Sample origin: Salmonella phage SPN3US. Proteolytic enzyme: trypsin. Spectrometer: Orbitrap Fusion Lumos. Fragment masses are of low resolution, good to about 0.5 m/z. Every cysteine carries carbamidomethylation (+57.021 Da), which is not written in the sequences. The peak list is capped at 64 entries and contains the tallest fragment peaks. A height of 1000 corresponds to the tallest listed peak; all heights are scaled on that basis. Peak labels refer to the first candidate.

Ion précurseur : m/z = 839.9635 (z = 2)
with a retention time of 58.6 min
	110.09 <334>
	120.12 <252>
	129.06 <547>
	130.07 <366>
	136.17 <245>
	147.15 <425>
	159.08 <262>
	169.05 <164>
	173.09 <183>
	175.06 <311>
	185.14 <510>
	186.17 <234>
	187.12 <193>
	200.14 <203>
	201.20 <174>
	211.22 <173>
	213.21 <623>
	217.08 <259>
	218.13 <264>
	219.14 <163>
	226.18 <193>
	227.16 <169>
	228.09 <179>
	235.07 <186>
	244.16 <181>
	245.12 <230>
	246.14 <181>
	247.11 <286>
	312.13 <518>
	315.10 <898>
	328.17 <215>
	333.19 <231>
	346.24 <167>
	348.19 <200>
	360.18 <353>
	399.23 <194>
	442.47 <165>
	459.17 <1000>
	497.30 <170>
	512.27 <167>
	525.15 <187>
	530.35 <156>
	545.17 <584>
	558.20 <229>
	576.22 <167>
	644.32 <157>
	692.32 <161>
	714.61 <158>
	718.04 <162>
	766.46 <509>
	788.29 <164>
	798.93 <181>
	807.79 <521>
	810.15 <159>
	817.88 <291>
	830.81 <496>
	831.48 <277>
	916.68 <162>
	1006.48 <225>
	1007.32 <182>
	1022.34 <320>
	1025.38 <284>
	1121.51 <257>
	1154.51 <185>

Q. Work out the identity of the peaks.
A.
147.15 y1 +K
218.13 y2 +A
315.10 y3 +P
1006.48 y9
213.21 b2 +VI
360.18 b3 +M(ox)
1154.51 b10
129.06 y1-H2O
200.14 y2-H2O
185.14 a2
830.81 precursor-H2O^2+
110.09 immonium H
1007.32 y9 isotope

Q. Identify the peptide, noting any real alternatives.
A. VIM(ox)LTVHTENPLPAK, probability 99%

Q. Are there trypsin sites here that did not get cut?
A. The peptide contains none.

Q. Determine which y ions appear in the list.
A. y1, y2, y3 and y9.